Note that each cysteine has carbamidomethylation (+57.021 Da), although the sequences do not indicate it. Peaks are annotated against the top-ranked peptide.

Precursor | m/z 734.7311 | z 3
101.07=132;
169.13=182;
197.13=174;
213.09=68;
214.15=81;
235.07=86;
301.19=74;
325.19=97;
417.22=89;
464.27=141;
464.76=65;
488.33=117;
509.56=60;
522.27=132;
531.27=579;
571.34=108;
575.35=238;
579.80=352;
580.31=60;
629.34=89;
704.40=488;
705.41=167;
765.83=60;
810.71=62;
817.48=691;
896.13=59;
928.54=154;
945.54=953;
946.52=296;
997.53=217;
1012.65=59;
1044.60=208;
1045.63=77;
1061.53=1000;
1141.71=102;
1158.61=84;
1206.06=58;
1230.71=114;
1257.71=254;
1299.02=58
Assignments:
- 575.35: y5
- 704.40: y6
- 817.48: y7
- 945.54: y8
- 1044.60: y9
- 571.34: y10(2+)
- 235.07: b2
- 417.22: b7(2+)
- 1061.53: b9
- 531.27: b9(2+)
- 579.80: b10(2+)
- 464.27: y8-H2O(2+)
- 464.76: y8-NH3(2+)
- 997.53: b9-CH4SO
- 169.13: int PV-CO
- 197.13: int PV
- 213.09: int DP
- 325.19: int PVQ
- 101.07: imm Q
Suggested sequence: M(ox)SELRVTLDPVQLESSLLR [0.99]
Error: -0.5 ppm | Matched intensity: 73% | Protein: Microtubule-actin cross-linking factor 1, isoforms 1/2/3/4/5 (MACF1, Q9UPN3) | Position in protein: 4931-4949 | Species: Homo sapiens | Precursor neutral mass: 2201.171 Da | Residues the ladder does not order: M1-S2, E3-T7, L8-D9, S15-R19

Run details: Organism: Homo sapiens. Proteolysis: trypsin. Ions fragmented via HCD.